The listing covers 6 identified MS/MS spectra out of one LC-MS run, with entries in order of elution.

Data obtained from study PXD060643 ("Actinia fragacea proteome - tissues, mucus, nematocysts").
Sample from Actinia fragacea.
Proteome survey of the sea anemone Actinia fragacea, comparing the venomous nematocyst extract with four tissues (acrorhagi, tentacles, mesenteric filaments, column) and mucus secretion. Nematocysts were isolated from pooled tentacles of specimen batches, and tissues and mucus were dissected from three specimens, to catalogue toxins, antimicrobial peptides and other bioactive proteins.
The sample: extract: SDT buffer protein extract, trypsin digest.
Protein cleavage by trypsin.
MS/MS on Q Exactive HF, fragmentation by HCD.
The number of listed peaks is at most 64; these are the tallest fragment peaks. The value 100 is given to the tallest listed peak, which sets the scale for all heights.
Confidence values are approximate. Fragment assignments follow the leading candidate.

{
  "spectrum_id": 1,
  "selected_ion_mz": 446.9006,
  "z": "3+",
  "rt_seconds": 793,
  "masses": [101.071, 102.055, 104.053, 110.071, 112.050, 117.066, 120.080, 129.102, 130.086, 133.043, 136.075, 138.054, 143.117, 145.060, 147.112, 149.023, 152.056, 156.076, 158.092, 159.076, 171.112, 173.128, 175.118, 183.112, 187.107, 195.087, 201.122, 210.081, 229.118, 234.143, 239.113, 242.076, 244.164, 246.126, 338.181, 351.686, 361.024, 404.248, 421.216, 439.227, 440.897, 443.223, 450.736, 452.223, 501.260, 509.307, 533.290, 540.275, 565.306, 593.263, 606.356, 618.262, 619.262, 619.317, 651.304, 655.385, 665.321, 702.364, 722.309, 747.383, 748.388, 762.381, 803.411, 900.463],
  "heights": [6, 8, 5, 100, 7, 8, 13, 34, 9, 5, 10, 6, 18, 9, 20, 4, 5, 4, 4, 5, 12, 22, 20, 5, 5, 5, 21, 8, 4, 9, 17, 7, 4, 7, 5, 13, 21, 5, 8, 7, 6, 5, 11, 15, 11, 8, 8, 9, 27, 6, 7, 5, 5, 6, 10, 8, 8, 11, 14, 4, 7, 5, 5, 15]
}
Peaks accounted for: H immonium 110.071; y4 565.306; internal-TV-CO 173.128; internal-TV 201.122; y1 175.118; b2 239.113; y7 900.463; y3 452.223; y5 2+ 351.686; y5 702.364; b9 2+ 501.260; y7 2+ 450.736; Y immonium 136.075; b4-H2O 421.216; b4 439.227; b6-H2O 619.317; parent-H2O 3+ 440.897; y6 803.411; b3 338.181; internal-TV-H2O 183.112; y1-NH3 158.092
Hits: {"HTVTPTHINYR": "99%"}

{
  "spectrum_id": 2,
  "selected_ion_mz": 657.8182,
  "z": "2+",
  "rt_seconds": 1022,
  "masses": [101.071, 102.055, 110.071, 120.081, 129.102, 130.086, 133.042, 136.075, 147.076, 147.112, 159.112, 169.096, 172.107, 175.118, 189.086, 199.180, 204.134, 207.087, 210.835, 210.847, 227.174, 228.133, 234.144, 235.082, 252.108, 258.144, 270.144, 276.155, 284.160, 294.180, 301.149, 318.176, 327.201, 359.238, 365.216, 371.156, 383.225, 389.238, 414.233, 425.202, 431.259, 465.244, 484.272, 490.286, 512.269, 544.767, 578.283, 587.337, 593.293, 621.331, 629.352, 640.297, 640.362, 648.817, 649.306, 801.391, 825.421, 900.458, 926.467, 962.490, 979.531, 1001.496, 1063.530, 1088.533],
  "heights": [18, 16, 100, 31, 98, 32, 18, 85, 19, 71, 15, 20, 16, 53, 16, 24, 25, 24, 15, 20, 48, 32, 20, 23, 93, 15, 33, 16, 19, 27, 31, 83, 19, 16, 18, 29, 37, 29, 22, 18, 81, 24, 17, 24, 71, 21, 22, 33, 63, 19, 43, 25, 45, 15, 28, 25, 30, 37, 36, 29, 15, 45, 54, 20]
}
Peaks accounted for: H immonium 110.071; y1-H2O 129.102; b2 252.108; y1 147.112; y10 1063.530; y9 926.467; y1-NH3 130.086; F immonium 120.081; y8 825.421; b3-H2O 371.156; parent-NH3 2+ 649.306; y2 294.180; y4 465.244; b2-NH3 235.082; y6 621.331; parent-H2O 2+ 648.817
Hits: {"HNHTGFGVGNFK": "99%"}

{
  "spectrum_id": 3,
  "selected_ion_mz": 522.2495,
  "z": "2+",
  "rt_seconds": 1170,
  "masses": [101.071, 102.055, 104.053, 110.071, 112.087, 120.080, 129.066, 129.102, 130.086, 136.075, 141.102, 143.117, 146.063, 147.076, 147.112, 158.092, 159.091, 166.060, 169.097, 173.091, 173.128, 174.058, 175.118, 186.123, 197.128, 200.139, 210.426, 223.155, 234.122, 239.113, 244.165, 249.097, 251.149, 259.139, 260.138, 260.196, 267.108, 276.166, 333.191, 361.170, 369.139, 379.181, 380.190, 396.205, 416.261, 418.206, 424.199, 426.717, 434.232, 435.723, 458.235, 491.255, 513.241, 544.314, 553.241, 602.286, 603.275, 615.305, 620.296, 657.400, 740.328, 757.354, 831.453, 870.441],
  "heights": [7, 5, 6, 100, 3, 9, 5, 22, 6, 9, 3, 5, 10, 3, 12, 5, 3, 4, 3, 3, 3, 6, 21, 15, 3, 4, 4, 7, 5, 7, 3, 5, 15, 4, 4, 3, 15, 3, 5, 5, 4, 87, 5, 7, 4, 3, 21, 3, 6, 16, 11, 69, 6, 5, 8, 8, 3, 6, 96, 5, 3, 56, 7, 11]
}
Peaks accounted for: H immonium 110.071; y6 620.296; y7 2+ 379.181; y5 491.255; y7 757.354; y1 175.118; b3 424.199; y8 2+ 435.723; internal-LH 251.149; internal-HE 267.108; y8 870.441; a1 146.063; b4 553.241; y6-H2O 602.286; a3 396.205; internal-LH-CO 223.155; internal-HE-CO 239.113; M immonium 104.053; y4 434.232; parent-H2O 2+ 513.241; b1 174.058; y1-NH3 158.092; E immonium 102.055; internal-LHE 380.190; internal-HE-H2O 249.097; y2-NH3 259.139; y8-H2O 2+ 426.717; y7-NH3 740.328; y6-NH3 603.275; R-NH3 immonium 112.087; y2 276.166
Hits: {"[+42.0106]-MLHEGGTTR": "99%"}

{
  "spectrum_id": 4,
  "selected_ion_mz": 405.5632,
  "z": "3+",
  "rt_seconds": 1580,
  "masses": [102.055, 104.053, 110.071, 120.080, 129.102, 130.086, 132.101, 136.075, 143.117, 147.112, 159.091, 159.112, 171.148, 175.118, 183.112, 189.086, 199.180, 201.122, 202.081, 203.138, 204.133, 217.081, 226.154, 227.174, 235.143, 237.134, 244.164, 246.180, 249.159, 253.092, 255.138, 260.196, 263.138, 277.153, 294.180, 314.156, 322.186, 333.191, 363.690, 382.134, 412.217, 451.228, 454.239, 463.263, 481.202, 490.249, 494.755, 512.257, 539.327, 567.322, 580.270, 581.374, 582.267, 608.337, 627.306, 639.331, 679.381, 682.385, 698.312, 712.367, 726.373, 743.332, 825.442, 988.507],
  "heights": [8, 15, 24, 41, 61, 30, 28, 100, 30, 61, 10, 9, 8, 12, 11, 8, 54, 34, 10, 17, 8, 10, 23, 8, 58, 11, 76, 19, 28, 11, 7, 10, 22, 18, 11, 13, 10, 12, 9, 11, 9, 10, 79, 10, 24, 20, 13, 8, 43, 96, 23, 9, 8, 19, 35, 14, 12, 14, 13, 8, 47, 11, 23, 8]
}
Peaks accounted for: Y immonium 136.075; y1 147.112; y1-H2O 129.102; a2 199.180; y6 726.373; y5 627.306; y1-NH3 130.086; H immonium 110.071; internal-VHDE 481.202; y7 825.442; y4 490.249; y2 246.180; y5 2+ 314.156; y8 2+ 494.755; internal-HDE 382.134; internal-VVHD 451.228; y6 2+ 363.690; y8 988.507; b2 227.174; E immonium 102.055
Hits: {"IIYVVHDEVK": "99%"}

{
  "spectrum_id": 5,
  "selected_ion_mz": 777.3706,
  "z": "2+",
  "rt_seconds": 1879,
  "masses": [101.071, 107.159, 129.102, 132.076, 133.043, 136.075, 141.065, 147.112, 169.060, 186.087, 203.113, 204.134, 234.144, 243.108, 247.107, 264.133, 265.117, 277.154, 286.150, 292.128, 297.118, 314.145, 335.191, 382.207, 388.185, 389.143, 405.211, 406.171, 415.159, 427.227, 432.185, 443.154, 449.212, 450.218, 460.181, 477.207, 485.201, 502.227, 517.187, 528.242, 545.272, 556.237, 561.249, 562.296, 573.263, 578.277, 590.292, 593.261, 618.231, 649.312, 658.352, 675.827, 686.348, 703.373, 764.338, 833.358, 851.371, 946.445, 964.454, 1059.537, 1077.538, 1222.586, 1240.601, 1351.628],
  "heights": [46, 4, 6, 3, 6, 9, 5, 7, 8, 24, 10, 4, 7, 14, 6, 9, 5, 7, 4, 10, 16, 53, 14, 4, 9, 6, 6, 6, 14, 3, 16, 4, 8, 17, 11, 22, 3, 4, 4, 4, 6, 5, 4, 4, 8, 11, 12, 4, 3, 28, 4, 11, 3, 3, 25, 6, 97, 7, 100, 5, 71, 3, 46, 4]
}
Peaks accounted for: y9 964.454; y8 851.371; y10 1077.538; b3 314.145; y11 1240.601; Q immonium 101.071; y6 649.312; y7 764.338; b2 186.087; b4 477.207; y4 450.218; b3-NH3 297.118; y3 335.191; internal-NQ 243.108; b5 590.292; y12-H2O 2+ 675.827; b4-NH3 460.181; y5 578.277; internal-QY 292.128; internal-QY-CO 264.133; Y immonium 136.075; b5-NH3 573.263; a4 449.212; b2-NH3 169.060; y2 234.144; y9-H2O 946.445; y1 147.112; internal-YL 277.154; internal-NQY 406.171; y8-H2O 833.358; internal-QYL 405.211; y1-H2O 129.102; y10-H2O 1059.537; y5-NH3 561.249; a5 562.296; y12-NH3 1351.628; a3 286.150; b6 703.373; y11-H2O 1222.586; b6-NH3 686.348
Hits: {"ANQYLLSDAQDTSK": "99%"}

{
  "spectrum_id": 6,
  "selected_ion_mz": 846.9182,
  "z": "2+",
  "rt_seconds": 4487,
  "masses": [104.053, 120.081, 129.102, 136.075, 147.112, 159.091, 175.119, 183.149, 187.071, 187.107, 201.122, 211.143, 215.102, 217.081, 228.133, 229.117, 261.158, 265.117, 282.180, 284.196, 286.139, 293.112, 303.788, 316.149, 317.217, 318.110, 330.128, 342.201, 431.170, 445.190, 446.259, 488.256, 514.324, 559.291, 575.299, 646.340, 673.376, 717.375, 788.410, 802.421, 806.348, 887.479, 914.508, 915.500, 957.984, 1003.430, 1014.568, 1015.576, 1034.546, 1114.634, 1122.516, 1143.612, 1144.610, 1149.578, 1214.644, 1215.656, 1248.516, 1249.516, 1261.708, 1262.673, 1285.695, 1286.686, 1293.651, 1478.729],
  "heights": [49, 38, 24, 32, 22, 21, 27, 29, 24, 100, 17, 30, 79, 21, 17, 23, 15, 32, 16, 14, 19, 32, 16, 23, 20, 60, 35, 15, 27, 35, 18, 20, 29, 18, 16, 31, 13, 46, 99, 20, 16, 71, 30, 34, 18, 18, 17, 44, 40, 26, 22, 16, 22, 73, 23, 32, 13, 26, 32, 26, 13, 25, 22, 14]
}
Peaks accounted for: a2 187.107; y8 788.410; b2 215.102; y11 1149.578; y9 887.479; y7 717.375; y10 1034.546; F immonium 120.081; internal-TDLD 445.190; internal-AEE 330.128; y6 646.340; y1-H2O 129.102; internal-EG 187.071; b3 316.149; internal-DL 229.117; y1 147.112; internal-TD 217.081; y3 317.217; y4 446.259; internal-VT 201.122; y5 575.299; b7 806.348; y14 1478.729
Hits: {"DVTDLDFVAAAEEGLK": "99%"}